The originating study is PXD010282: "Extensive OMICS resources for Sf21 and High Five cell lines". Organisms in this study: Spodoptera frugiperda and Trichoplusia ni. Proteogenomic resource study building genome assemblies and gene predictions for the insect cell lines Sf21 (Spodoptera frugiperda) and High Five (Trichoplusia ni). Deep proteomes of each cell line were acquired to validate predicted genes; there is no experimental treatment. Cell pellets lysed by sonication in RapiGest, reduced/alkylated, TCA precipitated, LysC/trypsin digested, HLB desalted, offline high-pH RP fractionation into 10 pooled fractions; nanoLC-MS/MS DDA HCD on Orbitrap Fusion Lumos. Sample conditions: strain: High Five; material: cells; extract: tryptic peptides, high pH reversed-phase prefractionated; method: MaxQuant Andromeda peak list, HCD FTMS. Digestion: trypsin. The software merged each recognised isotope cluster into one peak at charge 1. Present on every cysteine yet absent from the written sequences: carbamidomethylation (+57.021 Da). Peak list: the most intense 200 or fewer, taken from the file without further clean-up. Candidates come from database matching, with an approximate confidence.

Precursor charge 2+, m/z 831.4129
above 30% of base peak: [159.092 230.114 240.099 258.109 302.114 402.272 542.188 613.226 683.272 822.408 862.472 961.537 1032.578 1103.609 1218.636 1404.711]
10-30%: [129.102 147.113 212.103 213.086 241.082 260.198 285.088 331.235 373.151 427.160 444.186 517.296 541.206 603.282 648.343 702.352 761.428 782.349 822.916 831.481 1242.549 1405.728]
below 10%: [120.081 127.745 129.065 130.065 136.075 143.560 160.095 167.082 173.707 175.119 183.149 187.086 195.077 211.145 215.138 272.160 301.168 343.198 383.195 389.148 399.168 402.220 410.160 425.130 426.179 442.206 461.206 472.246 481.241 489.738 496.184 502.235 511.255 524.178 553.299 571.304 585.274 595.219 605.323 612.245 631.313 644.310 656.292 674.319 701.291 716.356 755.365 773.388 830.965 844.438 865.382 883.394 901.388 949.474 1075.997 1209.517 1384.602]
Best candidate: QEWDAAVTLMDAAIK
Match probability: 0.99
Chemical formula: C73H116N18O24S
Precursor error: -1.1 ppm
Bond coverage: 13 of 14
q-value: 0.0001
Source protein: Dynamin-like GTPase OPA1, mitochondrial (LOC113505491, A0A7E5WU03)
Protein positions: 738-752
Assignments:
- 129.102: y1-H2O
- 147.113: y1
- 159.092: imm. W
- 160.095: imm. W isotope
- 215.138: internal TL
- 230.114: a2
- 240.099: b2-H2O
- 241.082: b2-NH3
- 258.109: b2
- 260.198: y2
- 272.160: internal AVT
- 302.114: internal WD
- 331.235: y3
- 343.198: internal AAVT
- 373.151: internal WDA
- 389.148: internal MDAA
- 402.272: y4
- 426.179: b3-H2O
- 427.160: b3-NH3
- 444.186: b3
- 461.206: internal TLMD
- 517.296: y5
- 541.206: b4-H2O
- 542.188: b4-NH3
- 612.245: b5-H2O
- 613.226: b5-NH3
- 631.313: y6-NH3
- 648.343: y6
- 683.272: b6-H2O
- 701.291: b6
- 761.428: y7
- 782.349: b7-H2O
- 822.408: prec-H2O++
- 822.916: prec-H2O++ isotope
- 862.472: y8
- 883.394: b8-H2O
- 901.388: b8
- 961.537: y9
- 1032.578: y10
- 1103.609: y11
- 1218.636: y12
- 1242.549: b11-H2O
- 1384.602: b13-H2O
- 1404.711: y13